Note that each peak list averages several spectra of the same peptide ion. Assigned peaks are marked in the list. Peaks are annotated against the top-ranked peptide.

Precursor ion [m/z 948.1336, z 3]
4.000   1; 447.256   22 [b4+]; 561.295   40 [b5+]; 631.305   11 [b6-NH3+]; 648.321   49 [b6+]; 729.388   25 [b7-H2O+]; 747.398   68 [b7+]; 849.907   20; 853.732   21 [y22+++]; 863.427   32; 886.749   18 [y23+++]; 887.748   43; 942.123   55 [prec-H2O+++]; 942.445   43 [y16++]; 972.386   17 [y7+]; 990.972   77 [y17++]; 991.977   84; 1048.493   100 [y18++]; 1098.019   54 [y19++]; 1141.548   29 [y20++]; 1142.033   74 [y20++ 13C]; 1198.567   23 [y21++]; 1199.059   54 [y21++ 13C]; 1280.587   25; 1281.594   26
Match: LAVYNSVDPSVAPSLLMLHQQC(+57.02)EDR [90%]
Modifications: carbamidomethylation on C22
Formula: C122H196N34O40S2

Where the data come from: Origin (species): Zea mays. Fragmented using CID.